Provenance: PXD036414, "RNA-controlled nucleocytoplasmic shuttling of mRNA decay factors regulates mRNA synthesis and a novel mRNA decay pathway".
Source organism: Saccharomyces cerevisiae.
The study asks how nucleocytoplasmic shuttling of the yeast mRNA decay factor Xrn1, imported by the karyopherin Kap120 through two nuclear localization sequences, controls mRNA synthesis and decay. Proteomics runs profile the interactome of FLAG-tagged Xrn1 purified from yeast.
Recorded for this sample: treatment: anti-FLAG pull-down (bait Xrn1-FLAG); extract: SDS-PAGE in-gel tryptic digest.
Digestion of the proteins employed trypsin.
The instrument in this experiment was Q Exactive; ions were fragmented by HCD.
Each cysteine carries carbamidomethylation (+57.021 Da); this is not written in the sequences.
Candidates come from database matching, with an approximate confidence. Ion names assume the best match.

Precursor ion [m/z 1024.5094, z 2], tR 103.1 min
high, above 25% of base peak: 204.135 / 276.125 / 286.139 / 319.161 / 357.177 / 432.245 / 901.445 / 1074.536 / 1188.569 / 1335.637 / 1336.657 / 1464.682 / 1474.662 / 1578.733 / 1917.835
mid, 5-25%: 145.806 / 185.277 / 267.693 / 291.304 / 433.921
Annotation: 204.135 = y2, 319.161 = y3, 432.245 = y4, 1074.536 = y10, 1188.569 = y11, 1335.637 = y12, 1464.682 = y13, 1578.733 = y14, 286.139 = b3, 357.177 = b4
Sequences that fit:
- DVAALNEFNAETNNILDGK (good, 90%)
Modified residues: none; Elemental formula: C87H138N24O33; Bond coverage: 10 of 18; Species: Saccharomyces cerevisiae; Residues the ladder does not order: D1-A3, A10-I15, G18-K19